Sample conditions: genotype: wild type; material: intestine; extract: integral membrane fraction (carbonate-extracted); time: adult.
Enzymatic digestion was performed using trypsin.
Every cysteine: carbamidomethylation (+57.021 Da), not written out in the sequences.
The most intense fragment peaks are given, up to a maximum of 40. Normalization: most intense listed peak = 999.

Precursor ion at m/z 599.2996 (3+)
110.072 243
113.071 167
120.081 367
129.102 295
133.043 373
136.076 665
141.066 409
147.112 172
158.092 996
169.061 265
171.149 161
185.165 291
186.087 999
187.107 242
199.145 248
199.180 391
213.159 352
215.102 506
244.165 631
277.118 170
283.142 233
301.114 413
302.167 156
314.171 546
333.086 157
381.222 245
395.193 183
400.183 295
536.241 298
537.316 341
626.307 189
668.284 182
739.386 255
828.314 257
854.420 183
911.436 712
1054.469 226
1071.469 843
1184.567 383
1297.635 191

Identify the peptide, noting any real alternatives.
NADVVLLCGDLNMHPK (very high)

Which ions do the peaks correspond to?
147.11 = y1+, 244.17 = y2+, 381.22 = y3+, 626.31 = y5+, 739.39 = y6+, 854.42 = y7+, 911.44 = y8+, 1071.47 = y9+, 536.24 = y9++, 1297.64 = y11+, 186.09 = b2+, 301.11 = b3+, 400.18 = b4+, 129.10 = y1-H2O+, 169.06 = b2-NH3+, 158.09 = a2+, 171.15 = int VV-CO, 185.17 = int VL-CO, 187.11 = int DV-CO, 199.15 = int VV, 213.16 = int VL, 215.10 = int DV, 314.17 = int DVV, 333.09 = int CGD, 110.07 = imm(H), 133.04 = imm(C(cam))

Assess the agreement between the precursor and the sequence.
Error +0.7 ppm vs. calculated m/z 599.2992.

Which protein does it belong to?
Sphingomyelin phosphodiesterase 2 (Smpd2, O70572), residues 169 to 184.